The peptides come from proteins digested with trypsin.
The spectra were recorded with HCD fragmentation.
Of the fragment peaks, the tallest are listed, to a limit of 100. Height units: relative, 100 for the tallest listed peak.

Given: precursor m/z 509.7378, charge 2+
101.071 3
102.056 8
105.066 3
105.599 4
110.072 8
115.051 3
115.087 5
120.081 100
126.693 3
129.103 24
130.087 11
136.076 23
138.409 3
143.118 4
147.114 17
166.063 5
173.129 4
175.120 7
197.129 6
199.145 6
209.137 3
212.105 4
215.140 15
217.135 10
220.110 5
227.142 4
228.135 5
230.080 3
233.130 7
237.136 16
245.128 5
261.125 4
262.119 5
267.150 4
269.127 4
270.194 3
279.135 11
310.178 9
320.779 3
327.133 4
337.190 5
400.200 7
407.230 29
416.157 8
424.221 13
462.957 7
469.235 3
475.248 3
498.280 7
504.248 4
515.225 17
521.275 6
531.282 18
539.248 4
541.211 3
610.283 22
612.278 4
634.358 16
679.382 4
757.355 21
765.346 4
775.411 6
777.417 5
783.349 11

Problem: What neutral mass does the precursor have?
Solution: The calculation (m/z − 1.00728) × 2 returns 1017.461 Da.

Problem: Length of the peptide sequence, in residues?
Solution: Peptide length = 10 residues.

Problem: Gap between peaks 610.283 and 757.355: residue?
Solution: The distance between the peaks is 147.072, which fits the residue mass of phenylalanine (F), 147.068.

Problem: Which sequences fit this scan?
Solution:
#1 GGFFAN(deam)GGYK (confidence 99%)

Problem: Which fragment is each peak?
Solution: 147.114 (y1) | 310.178 (y2) | 424.221 (y4) | 539.248 (y5) | 610.283 (y6) | 757.355 (y7) | 115.051 (b2) | 262.119 (b3) | 129.103 (y1-H2O) | 130.087 (y1-NH3) | 230.080 (int. N(deam)GG) | 120.081 (imm(F)) | 136.076 (imm(Y))

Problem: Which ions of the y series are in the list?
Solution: y1, y2, y4, y5, y6 and y7.

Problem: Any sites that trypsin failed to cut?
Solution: Zero missed sites.

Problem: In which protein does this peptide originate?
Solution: Putative mitochondrial carrier protein PET8 (PET8, P38921), residues 36 to 45.